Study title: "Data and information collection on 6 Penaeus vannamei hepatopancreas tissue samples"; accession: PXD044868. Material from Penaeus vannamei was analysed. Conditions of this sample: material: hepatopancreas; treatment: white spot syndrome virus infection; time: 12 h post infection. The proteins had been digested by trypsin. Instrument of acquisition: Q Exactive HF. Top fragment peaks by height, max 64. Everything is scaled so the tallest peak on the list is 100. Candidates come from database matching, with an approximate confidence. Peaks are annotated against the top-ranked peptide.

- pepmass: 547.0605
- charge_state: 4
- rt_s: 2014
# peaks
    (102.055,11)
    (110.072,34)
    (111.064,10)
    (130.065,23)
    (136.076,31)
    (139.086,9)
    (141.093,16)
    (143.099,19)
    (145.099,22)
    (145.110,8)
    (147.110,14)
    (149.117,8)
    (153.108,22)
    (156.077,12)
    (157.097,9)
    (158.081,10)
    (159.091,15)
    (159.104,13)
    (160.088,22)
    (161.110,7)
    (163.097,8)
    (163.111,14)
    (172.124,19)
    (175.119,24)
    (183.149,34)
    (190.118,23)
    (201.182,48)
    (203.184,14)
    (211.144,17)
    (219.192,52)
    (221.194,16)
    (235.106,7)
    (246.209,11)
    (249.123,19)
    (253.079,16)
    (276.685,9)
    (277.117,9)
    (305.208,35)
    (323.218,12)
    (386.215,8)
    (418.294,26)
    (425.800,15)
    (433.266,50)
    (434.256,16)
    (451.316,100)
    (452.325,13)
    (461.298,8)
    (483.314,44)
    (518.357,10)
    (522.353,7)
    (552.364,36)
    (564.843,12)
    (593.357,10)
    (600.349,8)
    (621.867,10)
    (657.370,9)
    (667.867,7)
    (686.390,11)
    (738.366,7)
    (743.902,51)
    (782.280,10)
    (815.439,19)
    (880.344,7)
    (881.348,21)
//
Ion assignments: 102.055 [Imm-E], 136.076 [Imm-Y], 276.685 [y2^2], 418.294 [b1], 425.800 [b2^2], 451.316 [y1], 483.314 [b3^2], 552.364 [y2], 564.843 [b4^2], 593.357 [b5^2], 621.867 [b6^2], 686.390 [b7^2], 743.902 [b8^2]
Sequences that fit:
#1 (+304.21)-IK(+304.21)DYGGEDFTK(+304.21)	secure, 99%
Modifications: an iTRAQ 8-plex tag on the N-terminus, an iTRAQ 8-plex tag on K2 and an iTRAQ 8-plex tag on K11; Elemental formula: C78[13C]21H157N22[15N]3O29; Calculated monoisotopic mass: 2184.2195 Da; Precursor error: -3.0 ppm; Cleavages seen: 10 of 10; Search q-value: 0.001; Protein's organism: Penaeus vannamei; Precursor neutral mass: 2184.213 Da; Order not fixed by the main ion series: none